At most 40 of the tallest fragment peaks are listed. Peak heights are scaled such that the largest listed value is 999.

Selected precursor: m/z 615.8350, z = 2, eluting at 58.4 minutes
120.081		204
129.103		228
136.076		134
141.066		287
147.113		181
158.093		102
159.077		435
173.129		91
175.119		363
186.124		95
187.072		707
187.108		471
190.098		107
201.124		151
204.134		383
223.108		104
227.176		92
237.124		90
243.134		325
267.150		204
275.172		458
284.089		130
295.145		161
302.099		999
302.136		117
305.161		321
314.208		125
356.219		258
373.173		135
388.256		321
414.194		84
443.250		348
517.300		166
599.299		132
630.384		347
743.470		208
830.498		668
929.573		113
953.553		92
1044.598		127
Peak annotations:
y1	147.113
y2	204.134
y3	275.172
y4	388.256
y5	517.300
y6	630.384
y7	743.470
y8	830.498
y9	929.573
y10	1044.598
b2	187.072
b3	302.099
y1-H2O	129.103
y2-H2O	186.124
y2-NH3	187.108
b3-H2O	284.089
a2	159.077
internal SI-CO	173.129
internal SI	201.124
internal IL	227.176
internal LE	243.134
internal DVS	302.136
internal SIL	314.208
internal ILE	356.219
internal SILE	443.250
Ranked matches:
#1 GQ[Deamidated]DVSILEIAGK (high, 99%)
Chemical formula: C53H91N13O20
Theoretical neutral mass: 1229.6503 Da
Error: +4.2 ppm
Explained intensity: 75%
From protein: Myomesin-2 (MYOM2, P54296)
Position in protein: 1207-1218
Protein's organism: Homo sapiens
Precursor neutral mass: 1229.655 Da
Stretches of unproven order: G1-Q2

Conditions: Organism of origin: Homo sapiens. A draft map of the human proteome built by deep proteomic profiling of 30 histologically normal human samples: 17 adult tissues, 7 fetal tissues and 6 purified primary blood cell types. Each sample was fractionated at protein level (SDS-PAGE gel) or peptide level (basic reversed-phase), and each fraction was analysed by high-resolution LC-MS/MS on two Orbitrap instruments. The protein sample was treated with trypsin for digestion. The spectra were recorded with HCD fragmentation.